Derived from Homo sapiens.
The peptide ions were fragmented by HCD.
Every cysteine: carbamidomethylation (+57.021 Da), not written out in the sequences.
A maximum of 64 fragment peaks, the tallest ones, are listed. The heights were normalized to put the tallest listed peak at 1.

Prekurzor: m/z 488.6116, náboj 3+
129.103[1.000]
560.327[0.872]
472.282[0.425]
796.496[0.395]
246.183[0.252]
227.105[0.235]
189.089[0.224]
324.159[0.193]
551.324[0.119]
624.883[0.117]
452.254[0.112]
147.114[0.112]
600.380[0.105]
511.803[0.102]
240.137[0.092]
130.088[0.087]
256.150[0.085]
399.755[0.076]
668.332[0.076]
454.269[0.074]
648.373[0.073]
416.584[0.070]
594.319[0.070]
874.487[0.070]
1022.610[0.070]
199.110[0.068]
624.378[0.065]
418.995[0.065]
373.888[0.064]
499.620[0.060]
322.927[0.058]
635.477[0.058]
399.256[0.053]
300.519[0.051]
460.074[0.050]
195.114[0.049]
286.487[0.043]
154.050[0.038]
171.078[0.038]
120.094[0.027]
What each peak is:
| m/z | ion |
|---|---|
| 147.114 | y1+ +K |
| 246.183 | y2+ +V |
| 472.282 | y4+ +PE |
| 600.380 | y5+ +K |
| 796.496 | y7+ +PV |
| 511.803 | y9++ +PE |
| 560.327 | y10++ +P |
| 373.888 | y10+++ |
| 624.378 | y11++ +K |
| 416.584 | y11+++ |
| 668.332 | b6+ |
| 129.103 | y1-H2O+ |
| 130.088 | y1-NH3+ |
| 454.269 | y4-H2O+ |
| 551.324 | y10-H2O++ |
| 189.089 | a2+ |
| 195.114 | internal PP |
| 199.110 | internal PE-CO |
| 227.105 | internal PE |
| 324.159 | internal PPE |
| 452.254 | internal EKPP |
Suggested sequence: SEKPPEPVKPEVK, probability 0.99
Mods: none | Molecular formula: C66H110N16O21 | Theoretical neutral mass: 1462.8031 Da | Error: +6.7 ppm | Share of listed intensity explained: 80% | Protein match: Cysteine and histidine-rich domain-containing protein 1 (CHORDC1, Q9UHD1) | Location: 66-78 | Protein's organism: Homo sapiens | Measured neutral mass: 1462.813 Da